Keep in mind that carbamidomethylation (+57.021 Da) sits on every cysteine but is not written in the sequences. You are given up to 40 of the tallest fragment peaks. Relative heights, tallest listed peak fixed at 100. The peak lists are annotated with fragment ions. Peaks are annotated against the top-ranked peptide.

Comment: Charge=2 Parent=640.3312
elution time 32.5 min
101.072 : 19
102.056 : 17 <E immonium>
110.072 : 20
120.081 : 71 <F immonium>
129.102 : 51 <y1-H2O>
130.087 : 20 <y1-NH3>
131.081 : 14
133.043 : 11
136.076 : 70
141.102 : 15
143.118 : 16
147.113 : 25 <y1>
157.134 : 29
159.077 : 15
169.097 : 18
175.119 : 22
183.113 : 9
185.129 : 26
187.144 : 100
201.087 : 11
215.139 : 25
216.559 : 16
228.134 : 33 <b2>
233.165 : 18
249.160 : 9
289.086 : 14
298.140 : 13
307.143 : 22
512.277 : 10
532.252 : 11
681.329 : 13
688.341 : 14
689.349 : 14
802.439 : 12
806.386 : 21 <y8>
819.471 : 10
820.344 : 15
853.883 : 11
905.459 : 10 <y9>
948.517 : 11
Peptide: LNFVGELSSADK
How sure: high, 90%
PTMs: none | Monoisotopic mass: 1278.6456 Da | Mass error: +1.8 ppm | Intensity explained: 28% | Bonds covered: 4 of 11 | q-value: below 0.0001 | Source protein: type I protein arginine methyltransferase (EmuJ_001035900, A0A068YK34) | Residues: 333-344

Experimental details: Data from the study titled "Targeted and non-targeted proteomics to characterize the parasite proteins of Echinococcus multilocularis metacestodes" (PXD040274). The biological material was derived from Echinococcus multilocularis. Recorded for this sample: material: metacestode vesicle tissue; method: nanoLC C18, Q Exactive, data-dependent label-free. The proteins underwent trypsin digestion. Dissociation method: HCD.